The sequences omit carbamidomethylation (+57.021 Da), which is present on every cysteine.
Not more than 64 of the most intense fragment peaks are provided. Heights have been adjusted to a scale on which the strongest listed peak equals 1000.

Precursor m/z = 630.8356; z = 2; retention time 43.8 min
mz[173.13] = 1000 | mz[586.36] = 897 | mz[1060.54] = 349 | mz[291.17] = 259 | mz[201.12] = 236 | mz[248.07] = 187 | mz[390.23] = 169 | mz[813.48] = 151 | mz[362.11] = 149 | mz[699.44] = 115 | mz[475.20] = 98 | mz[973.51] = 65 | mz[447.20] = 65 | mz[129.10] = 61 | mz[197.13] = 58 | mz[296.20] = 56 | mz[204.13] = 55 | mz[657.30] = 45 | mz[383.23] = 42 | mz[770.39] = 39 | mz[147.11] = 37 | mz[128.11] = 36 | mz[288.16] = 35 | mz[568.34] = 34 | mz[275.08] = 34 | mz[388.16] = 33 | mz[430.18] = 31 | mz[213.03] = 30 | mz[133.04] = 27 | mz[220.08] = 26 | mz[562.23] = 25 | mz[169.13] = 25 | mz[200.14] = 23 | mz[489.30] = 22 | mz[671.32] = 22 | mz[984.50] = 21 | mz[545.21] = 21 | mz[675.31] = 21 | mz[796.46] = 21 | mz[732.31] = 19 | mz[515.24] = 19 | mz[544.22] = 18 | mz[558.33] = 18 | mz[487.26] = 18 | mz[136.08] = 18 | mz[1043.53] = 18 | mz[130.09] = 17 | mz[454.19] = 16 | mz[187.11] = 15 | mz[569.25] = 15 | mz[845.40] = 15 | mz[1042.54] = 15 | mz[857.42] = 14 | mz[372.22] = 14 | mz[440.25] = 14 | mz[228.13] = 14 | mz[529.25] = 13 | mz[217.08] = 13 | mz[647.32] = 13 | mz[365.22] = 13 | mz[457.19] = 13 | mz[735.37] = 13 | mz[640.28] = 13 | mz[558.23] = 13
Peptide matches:
* TVSCNIPVVSGK	0.99
Theoretical neutral mass: 1259.6544 Da; Explained intensity: 91%; From protein: Fibrinogen beta chain (FGB, P02675); Cleavage: one end was not made by the enzyme; Residues whose order the peaks leave open: T1-V2
Assignments:
| m/z | ion |
|---|---|
| 147.11 | y1+ |
| 204.13 | y2+ |
| 291.17 | y3+ |
| 390.23 | y4+ |
| 489.30 | y5+ |
| 586.36 | y6+ |
| 699.44 | y7+ |
| 813.48 | y8+ |
| 973.51 | y9+ |
| 487.26 | y9++ |
| 1060.54 | y10+ |
| 201.12 | b2+ |
| 288.16 | b3+ |
| 562.23 | b5+ |
| 675.31 | b6+ |
| 129.10 | y1-H2O+ |
| 130.09 | y1-NH3+ |
| 187.11 | y2-NH3+ |
| 372.22 | y4-H2O+ |
| 568.34 | y6-H2O+ |
| 796.46 | y8-NH3+ |
| 1042.54 | y10-H2O+ |
| 1043.53 | y10-NH3+ |
| 430.18 | b4-H2O+ |
| 544.22 | b5-H2O+ |
| 545.21 | b5-NH3+ |
| 657.30 | b6-H2O+ |
| 173.13 | a2+ |
| 647.32 | a6+ |
| 169.13 | internal-PV-CO |
| 197.13 | internal-PV |
| 200.14 | internal-NI-CO |
| 228.13 | internal-NI |
| 248.07 | internal-SC |
| 275.08 | internal-CN |
| 296.20 | internal-PVV |
| 362.11 | internal-SCN |
| 383.23 | internal-PVVS |
| 388.16 | internal-CNI |
| 440.25 | internal-PVVSG |
| 475.20 | internal-SCNI |
| 133.04 | Imm-C(cam) |

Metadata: The sample derives from Homo sapiens. Experimental condition: material: L-PRF conditioned medium; extract: conditioned medium, 3 kDa ultrafiltration. Protein cleavage by trypsin. The mass spectrometer used was LTQ Orbitrap Elite, with HCD as the fragmentation method.